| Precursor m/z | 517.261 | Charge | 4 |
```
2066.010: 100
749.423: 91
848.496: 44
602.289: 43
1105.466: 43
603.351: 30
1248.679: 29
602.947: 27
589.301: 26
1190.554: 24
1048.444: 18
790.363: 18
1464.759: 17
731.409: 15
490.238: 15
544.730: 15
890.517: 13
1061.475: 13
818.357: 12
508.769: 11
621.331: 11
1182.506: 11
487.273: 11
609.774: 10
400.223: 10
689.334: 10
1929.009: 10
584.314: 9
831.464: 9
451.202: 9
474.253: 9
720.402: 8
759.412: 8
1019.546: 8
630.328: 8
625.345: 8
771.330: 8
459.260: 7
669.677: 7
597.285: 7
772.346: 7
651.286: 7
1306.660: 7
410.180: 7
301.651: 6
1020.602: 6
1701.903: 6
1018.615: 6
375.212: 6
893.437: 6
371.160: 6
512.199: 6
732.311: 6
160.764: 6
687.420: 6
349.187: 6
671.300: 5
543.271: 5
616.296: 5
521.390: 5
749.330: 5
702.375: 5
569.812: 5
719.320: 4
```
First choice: RDKSDSETEGLVFARDLK, probability 0.99
Mods: none
Chemical formula: C87H144N26O32
Intensity explained: 63%
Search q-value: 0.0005
Protein: Band 4.1-like protein 1 (Epb41l1, Q9WTP0)
Position in protein: 645-662
Taxon: Rattus norvegicus
Measured neutral mass: 2065.015 Da
Order not shown by the fragments: R1-K3, T8-E9, F13-R15, L17-K18
Ion assignments: 2066.010 precursor, 749.423 y6, 848.496 y7, 602.289 b5, 1105.466 b10, 1248.679 y11, 602.947 b16 3+, 1048.444 b9, 790.363 a7, 1464.759 y13, 731.409 y6-H2O, 490.238 internal FARD, 544.730 b10-NH3 2+, 818.357 b7, 487.273 b4, 609.774 b11 2+, 400.223 b3, 689.334 b6, 831.464 y7-NH3, 451.202 b8-H2O 2+, 459.260 a4, 301.651 b5 2+, 1018.615 y9, 375.212 y3, 671.300 b6-H2O

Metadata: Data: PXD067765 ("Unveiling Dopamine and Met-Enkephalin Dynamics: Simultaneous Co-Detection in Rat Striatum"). Species sampled: Rattus norvegicus. Sample details: material: striatal slice releasate; extract: C18 microbead capture. Protease: none. Mass spectrometer: timsTOF Pro 2.